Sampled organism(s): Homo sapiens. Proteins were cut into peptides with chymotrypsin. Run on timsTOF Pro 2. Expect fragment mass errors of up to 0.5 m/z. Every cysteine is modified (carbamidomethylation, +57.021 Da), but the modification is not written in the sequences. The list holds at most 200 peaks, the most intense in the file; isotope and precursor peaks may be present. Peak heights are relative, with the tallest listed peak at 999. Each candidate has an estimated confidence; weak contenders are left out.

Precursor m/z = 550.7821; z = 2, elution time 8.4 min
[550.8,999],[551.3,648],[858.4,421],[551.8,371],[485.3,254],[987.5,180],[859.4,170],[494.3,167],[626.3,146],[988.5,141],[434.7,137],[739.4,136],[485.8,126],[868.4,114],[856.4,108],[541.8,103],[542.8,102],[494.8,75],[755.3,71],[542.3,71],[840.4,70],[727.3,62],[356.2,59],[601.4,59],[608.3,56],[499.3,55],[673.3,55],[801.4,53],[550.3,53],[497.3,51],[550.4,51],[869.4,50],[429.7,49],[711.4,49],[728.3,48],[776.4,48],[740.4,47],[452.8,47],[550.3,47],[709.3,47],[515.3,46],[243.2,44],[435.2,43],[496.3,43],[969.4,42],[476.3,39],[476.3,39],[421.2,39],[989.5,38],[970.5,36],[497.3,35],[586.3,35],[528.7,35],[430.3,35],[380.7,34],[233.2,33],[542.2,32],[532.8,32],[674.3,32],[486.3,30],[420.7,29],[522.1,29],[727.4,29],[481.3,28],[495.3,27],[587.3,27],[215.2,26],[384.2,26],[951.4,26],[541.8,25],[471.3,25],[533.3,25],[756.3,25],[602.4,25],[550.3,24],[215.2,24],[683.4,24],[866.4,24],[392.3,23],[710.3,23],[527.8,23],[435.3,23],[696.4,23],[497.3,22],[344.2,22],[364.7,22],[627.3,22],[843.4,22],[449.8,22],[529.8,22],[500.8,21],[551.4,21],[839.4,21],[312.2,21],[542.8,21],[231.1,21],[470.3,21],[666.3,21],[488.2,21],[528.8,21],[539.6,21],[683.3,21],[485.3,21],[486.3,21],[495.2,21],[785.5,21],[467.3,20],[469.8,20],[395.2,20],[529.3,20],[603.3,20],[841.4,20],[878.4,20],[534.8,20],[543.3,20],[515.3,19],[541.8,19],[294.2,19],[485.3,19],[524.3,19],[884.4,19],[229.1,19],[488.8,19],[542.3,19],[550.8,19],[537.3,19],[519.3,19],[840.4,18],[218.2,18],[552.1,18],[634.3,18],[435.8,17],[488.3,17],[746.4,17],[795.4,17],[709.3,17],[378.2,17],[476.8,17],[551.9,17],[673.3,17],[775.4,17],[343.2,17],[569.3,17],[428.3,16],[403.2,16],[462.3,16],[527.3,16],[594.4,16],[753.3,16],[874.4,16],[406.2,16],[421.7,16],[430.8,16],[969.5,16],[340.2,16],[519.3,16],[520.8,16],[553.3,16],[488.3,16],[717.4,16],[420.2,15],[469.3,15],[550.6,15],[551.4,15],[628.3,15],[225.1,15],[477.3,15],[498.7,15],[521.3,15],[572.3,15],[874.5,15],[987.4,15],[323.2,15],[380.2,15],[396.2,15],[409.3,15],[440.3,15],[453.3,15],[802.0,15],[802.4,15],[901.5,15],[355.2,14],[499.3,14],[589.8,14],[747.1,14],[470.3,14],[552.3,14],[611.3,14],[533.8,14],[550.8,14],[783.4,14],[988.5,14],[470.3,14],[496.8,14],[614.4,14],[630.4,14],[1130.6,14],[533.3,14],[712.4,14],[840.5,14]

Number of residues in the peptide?
A total of 10 residues.

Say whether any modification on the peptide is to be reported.
No reportable modification.

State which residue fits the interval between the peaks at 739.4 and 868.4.
The gap comes to 129.0. The residue that fits is glutamate (E), residue mass 129.0.

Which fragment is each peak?
y2 +TL (233.2); y4 +HE (499.3); y5 +S (586.3); y6 +S (673.3); y7 +K (801.4); y8 +G (858.4); y8^2+ (429.7); y9 +E (987.5); y9^2+ (494.3); b2 +IE (243.2); b4 +GK (428.3); b5 +S (515.3); b7 +SH (739.4); b8 +E (868.4); b8^2+ (434.7); b9 +T (969.4); b2-H2O (225.1); b5-H2O (497.3); b9^2+ or y9-H2O^2+ (485.3); precursor-H2O^2+ (541.8); b7 13C (740.4); y8 13C (859.4); b8 13C (869.4); y9 13C (988.5)

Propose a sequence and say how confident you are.
IEGKSSHETL (0.99)

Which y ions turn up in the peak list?
y2, y4, y5, y6, y7, y8 and y9.

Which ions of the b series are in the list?
b2, b4, b5, b7, b8 and b9.